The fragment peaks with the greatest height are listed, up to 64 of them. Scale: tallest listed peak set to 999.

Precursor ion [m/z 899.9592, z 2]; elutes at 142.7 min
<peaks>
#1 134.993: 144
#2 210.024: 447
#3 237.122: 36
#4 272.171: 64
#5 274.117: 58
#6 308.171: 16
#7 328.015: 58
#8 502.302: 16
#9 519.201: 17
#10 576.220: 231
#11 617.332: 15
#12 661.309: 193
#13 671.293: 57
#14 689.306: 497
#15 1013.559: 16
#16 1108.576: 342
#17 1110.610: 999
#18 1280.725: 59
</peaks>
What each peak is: 308.171: internal HGI, 502.302: y(5), 519.201: b(4), 576.220: b(5), 617.332: y(6), 661.309: a(6), 671.293: b(6)-18, 689.306: b(6), 1013.559: y(10), 1110.610: y(11), 1280.725: y(13)
Peptide candidates:
1. YSMHGIPPSLVDQGLGK	0.90
Elemental formula: C80H127N21O24S
Monoisotopic mass: 1797.9084 Da
Share of listed intensity explained: 65%
Cleavages seen: 6 of 16
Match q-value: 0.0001
Order not fixed by the main ion series: Y1-H4, P8-V11, Q13-K17

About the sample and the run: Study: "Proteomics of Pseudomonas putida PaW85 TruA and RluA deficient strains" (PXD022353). Source organism: Pseudomonas putida KT2440. The sample: strain: PaW85 (KT2440 isogenic); material: whole cells; genotype: rluA deletion; medium: M9 glucose + casamino acids; time: mid-log phase. For digestion, trypsin was used. Measurements were performed with LTQ Orbitrap XL as the instrument.